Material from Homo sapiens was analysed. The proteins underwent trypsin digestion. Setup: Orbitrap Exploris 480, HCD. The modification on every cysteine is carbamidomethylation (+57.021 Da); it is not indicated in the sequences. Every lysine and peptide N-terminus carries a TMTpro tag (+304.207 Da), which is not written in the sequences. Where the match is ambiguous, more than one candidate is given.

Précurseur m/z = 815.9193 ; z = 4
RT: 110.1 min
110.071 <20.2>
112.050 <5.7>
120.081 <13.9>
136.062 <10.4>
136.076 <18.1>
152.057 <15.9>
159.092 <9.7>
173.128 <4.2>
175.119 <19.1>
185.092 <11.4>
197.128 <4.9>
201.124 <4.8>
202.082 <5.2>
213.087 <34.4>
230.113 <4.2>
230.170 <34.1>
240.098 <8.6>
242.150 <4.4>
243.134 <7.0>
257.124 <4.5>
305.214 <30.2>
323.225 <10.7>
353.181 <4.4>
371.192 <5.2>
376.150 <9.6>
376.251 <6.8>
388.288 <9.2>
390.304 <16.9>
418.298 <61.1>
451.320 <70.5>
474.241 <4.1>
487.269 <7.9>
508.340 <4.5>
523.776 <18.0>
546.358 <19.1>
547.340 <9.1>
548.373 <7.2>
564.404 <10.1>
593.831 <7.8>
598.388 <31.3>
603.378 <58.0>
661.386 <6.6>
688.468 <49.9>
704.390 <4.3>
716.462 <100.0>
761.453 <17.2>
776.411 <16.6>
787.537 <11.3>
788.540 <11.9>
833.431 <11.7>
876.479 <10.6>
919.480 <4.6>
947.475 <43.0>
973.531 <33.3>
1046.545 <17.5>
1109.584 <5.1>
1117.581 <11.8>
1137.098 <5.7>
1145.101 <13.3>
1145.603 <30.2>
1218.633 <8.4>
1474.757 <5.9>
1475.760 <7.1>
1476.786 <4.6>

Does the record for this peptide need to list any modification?
Yes. To report: deamidation on N5.

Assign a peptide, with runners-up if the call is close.
IEGGN(+0.98)GNVATQQNSLEQLEPDYFK (0.99)

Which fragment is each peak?
- 451.32: y1
- 598.39: y2
- 761.45: y3
- 876.48: y4
- 973.53: y5
- 487.27: y5^2+
- 418.30: b1
- 547.34: b2
- 661.39: b4
- 776.41: b5
- 833.43: b6
- 947.48: b7
- 1046.55: b8
- 1117.58: b9
- 1218.63: b10
- 1474.76: b12
- 390.30: a1
- 919.48: a7
- 353.18: int(LEQ-H2O)
- 371.19: int(LEQ)
- 376.15: int(PDY)
- 120.08: immonium F
- 136.08: immonium Y
- 305.21: tag ion
- 1475.76: b12 13C

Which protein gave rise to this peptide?
Receptor-binding cancer antigen expressed on SiSo cells (EBAG9, O00559), residues 73 to 96.